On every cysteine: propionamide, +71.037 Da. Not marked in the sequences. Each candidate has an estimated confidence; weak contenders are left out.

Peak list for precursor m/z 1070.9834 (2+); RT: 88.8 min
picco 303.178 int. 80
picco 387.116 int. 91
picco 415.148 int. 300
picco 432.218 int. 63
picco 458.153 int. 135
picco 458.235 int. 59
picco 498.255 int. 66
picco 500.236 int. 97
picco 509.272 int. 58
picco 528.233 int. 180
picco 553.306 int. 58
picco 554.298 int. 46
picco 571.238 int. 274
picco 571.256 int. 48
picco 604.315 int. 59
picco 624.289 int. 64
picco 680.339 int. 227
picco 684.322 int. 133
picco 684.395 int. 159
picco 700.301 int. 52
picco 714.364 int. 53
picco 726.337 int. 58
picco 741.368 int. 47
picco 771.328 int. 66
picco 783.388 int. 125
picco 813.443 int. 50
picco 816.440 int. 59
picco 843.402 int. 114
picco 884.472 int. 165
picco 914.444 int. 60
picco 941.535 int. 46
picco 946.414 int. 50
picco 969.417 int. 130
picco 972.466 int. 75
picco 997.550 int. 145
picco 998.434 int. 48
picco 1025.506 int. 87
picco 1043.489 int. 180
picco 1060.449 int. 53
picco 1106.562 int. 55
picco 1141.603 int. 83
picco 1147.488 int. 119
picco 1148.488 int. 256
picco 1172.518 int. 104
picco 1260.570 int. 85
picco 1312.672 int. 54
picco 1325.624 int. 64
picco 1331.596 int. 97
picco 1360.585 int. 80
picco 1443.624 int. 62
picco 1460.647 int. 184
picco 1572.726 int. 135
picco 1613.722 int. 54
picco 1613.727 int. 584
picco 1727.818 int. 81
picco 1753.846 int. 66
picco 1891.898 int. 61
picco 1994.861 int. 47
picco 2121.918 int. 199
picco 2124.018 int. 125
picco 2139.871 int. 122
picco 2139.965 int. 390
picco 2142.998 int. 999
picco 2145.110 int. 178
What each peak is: 303.178: y3 +GAR, 432.218: y4 +E, 680.339: y6 +TF, 843.402: y7 +Y, 914.444: y8 +A, 1043.489: y9 +E, 1172.518: y10 +E, 1613.722: y14, 415.148: b4, 528.233: b5 +L, 726.337: b7 +PT, 969.417: b9 +GW, 1443.624: b13-H2O, 500.236: a5
Interpretation: (pyro)-QSTDLPTGWEEAYTFEGAR - very strong
Mods: cyclisation to pyroglutamate on the N-terminus
Molecular formula: C95H133N23O34
Precursor mass error: +6.4 ppm
Intensity explained: 21%
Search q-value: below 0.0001
Taxon: Homo sapiens
Order taken from the database: Q1-D4, P6-T7, G8-W9, T14-F15, G17-R19

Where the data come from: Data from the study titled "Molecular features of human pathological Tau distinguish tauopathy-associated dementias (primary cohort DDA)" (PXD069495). This one is from Homo sapiens. Sample details: material: cerebral cortex; clinical group: chronic traumatic encephalopathy; extract: sarkosyl-insoluble fraction. Proteins were cut into peptides with trypsin. Instrument of acquisition: timsTOF Pro.